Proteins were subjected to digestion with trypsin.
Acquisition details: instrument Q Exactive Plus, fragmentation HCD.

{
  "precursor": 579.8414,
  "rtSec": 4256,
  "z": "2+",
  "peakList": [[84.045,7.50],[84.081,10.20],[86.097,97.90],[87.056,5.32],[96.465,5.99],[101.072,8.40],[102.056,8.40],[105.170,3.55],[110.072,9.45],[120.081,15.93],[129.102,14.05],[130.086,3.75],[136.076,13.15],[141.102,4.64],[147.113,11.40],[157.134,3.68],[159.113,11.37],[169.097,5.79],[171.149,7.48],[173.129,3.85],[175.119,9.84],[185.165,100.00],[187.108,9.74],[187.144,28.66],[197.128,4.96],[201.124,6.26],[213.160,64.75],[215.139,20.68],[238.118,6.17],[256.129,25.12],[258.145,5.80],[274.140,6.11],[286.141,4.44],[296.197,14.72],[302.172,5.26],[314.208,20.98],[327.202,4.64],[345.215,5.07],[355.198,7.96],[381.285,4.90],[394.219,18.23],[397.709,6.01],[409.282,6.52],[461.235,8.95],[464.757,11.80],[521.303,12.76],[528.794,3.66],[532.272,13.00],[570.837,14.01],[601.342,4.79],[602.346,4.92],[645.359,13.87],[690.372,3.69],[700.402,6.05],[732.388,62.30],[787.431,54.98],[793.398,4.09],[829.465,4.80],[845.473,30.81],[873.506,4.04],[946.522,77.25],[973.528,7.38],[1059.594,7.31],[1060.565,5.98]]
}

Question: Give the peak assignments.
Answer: imm E-H2O (84.045), imm K-NH3 (84.081), imm L/I (86.097), imm N (87.056), imm E (102.056), y1-H2O (129.102), y1-NH3 (130.086), y1 (147.113), int(LS-CO) (173.129), a2 (185.165), int(LT-CO) (187.144), int(LT-H2O) (197.128), int(LS) (201.124), b2 (213.160), int(LT) (215.139), y2-H2O (258.145), b3-H2O (296.197), int(TLS) (302.172), b3 (314.208), b4-H2O (409.282), y4 (461.235), y9-H2O^2+ (464.757), y10-H2O^2+ (521.303), y5 (532.272), parent-H2O^2+ (570.837), y6 (645.359), y7 (732.388), y8 (845.473), y9 (946.522)

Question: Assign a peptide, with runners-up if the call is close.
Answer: VLTLSIANAEK, probability 99%
Likely interfering peptide: VSSVPSLDSLR, 2+, precursor 580.32. Ions: y1 (175.119), b2 (187.108), b3 (274.140), y7 (787.431), y9 (973.528), y10 (1060.565)